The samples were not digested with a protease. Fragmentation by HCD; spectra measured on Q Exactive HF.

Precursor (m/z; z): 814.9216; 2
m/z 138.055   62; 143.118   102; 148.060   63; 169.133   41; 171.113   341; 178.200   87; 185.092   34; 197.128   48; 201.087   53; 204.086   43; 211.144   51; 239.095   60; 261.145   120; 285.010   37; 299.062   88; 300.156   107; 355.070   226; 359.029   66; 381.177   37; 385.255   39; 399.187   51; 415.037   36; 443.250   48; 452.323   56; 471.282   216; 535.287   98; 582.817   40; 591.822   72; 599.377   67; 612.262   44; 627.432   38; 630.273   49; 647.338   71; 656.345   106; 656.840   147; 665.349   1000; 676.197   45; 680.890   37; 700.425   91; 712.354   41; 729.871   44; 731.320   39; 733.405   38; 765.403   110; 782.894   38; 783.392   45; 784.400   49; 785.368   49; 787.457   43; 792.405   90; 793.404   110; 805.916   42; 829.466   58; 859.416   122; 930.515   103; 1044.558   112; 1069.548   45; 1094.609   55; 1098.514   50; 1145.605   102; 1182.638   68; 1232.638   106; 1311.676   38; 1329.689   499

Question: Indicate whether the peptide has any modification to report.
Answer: No, nothing to report.

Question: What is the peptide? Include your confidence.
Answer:
#1 VAEPSTNTETKPLLE, probability 99%

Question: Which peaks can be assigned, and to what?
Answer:
y1 +E: 148.06
y2 +L: 261.15
y4 +PL: 471.28
y5 +K: 599.38
y6 +T: 700.43
y7 +E: 829.47
y8 +T: 930.52
y9 +N: 1044.56
y10 +T: 1145.61
y11 +S: 1232.64
y12 +P: 1329.69
y12 2+: 665.35
y13 2+ +E: 729.87
b2 +VA: 171.11
b3 +E: 300.16
y12-H2O: 1311.68
y12-H2O 2+: 656.35
y12-NH3 2+: 656.84
a2: 143.12
parent-H2O 2+: 805.92
PS internal: 185.09
AE internal: 201.09
PL internal: 211.14
KPLL internal: 452.32
PSTNTE internal: 630.27

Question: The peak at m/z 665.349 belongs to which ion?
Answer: The signal at m/z 665.349 is annotated y12 2+: the last 12 residues (PSTNTETKPLLE), charge 2+.